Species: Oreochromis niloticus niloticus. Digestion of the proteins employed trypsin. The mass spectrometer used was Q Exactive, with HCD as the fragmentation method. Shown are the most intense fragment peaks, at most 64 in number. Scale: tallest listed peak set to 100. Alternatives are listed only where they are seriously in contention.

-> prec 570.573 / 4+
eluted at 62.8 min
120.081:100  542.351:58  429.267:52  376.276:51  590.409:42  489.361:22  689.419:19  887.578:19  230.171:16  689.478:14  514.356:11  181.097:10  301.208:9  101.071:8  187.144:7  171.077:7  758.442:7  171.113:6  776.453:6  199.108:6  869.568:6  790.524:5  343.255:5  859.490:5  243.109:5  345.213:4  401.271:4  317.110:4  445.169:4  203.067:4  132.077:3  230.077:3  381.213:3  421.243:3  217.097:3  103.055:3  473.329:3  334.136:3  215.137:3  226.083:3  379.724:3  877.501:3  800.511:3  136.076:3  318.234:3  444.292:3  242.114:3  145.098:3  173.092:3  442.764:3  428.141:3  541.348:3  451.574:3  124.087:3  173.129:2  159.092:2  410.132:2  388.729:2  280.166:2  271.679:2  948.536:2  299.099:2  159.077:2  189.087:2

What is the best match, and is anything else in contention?
(tmt)-AQIFSTASDNQPTVTIK(tmt), 99%

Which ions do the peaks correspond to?
376.276 y1
489.361 y2
590.409 y3
689.478 y4
790.524 y5
887.578 y6
444.292 y6²⁺
301.208 b1
429.267 b2
542.351 b3
689.419 b4
776.453 b5
877.501 b6
948.536 b7
869.568 y6-H2O
758.442 b5-H2O
859.490 b6-H2O
401.271 a2
514.356 a3
145.098 internal-TA-CO
159.077 internal-AS
171.077 internal-ST-H2O
171.113 internal-PT-CO
173.092 internal-TA
181.097 internal-PT-H2O
187.144 internal-TI-CO
189.087 internal-ST
199.108 internal-PT
203.067 internal-SD
215.137 internal-TI
230.077 internal-DN
243.109 internal-NQ
299.099 internal-SDN-H2O
317.110 internal-SDN
445.169 internal-SDNQ
101.071 immonium Q
120.081 immonium F
230.171 cleaved tag

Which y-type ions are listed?
y1, y2, y3, y4, y5 and y6.

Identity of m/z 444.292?
The ion y6²⁺ gives the peak at m/z 444.292; it corresponds to the last 6 residues (PTVTIK), charge 2+.

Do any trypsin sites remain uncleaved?
Zero.

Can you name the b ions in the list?
b1, b2, b3, b4, b5, b6 and b7.